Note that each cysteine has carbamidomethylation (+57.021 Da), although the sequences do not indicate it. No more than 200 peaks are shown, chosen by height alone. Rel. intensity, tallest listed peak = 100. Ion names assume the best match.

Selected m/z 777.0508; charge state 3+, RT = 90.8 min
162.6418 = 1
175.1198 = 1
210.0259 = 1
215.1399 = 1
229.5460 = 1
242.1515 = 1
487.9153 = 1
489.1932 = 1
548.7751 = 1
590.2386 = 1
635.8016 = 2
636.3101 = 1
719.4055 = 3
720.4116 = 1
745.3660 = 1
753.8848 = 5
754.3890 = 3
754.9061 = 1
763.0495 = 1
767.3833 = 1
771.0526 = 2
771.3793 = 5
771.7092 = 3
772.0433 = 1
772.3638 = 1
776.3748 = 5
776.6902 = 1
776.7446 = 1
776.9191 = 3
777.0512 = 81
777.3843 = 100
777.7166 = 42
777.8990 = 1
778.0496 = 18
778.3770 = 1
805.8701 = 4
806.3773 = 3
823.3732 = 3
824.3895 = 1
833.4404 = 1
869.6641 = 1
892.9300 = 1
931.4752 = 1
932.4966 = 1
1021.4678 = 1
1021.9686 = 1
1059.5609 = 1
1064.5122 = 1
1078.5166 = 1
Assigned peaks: 175.1198 y1, 635.8016 b10 2+, 719.4055 y7, 720.4116 y7 M+1, 745.3660 y13-NH3 2+, 753.8848 y13 2+, 754.3890 y13 2+ M+1, 771.0526 precursor-H2O 3+, 771.3793 precursor-NH3 3+, 771.7092 precursor-NH3 3+ M+1, 772.0433 precursor-NH3 3+ M+2, 777.0512 precursor 3+, 777.3843 precursor 3+ M+1, 777.7166 precursor 3+ M+2, 778.0496 precursor 3+ M+3, 805.8701 b13 2+, 806.3773 b13 2+ M+1, 823.3732 b7, 892.9300 y15 2+, 931.4752 y9, 1021.4678 b18 2+, 1021.9686 b18 2+ M+1
Sequence: GPFSRYDYQRQPDSGISSIR [probable]
Molecular formula: C101H153N31O33 | Calculated monoisotopic mass: 2328.1247 Da | Error: +2.5 ppm | Share of listed intensity explained: 92% | Protein match: Dolichyl-diphosphooligosaccharide--protein glycosyltransferase subunit 1 (Rpn1, Q91YQ5) | Residues: 260-279 | Species: Mus musculus

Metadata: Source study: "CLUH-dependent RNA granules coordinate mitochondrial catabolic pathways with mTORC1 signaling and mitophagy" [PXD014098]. Derived from Mus musculus. The sample: material: primary hepatocytes; genotype: liver-specific Cluh knockout. Proteins were proteolysed with trypsin. Which instrument and fragmentation? Q Exactive and HCD.